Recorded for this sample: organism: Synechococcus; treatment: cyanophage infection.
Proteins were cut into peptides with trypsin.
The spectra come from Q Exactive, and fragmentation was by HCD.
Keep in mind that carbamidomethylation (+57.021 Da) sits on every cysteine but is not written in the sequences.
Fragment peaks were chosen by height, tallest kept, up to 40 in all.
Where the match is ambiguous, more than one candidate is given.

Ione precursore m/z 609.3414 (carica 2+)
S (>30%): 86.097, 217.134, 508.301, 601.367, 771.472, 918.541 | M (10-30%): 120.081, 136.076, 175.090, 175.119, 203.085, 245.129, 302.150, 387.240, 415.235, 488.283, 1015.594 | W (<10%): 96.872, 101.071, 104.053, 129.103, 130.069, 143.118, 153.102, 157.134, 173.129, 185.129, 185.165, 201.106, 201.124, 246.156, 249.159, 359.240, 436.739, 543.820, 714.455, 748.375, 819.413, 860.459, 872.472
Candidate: MAPFGILEIAR, probability 0.99
Chemical formula: C56H92N14O14S; Theoretical neutral mass: 1216.6638 Da; Mass error: +3.6 ppm; Backbone bonds with an ion: 10 of 10; Neutral mass: 1216.668 Da; Cleavage: one end was not made by the enzyme; Residues whose order the peaks leave open: none
Assignments: 86.097 imm(L/I), 104.053 imm(M), 120.081 imm(F), 157.134 IA-CO internal, 175.090 a2, 175.119 y1, 185.129 IA internal, 203.085 b2, 217.134 PF-CO internal, 245.129 PF internal, 246.156 y2, 302.150 PFG internal, 359.240 y3, 415.235 PFGI internal, 488.283 y4, 508.301 y9(2+), 543.820 y10(2+), 601.367 y5, 714.455 y6, 771.472 y7, 918.541 y8, 1015.594 y9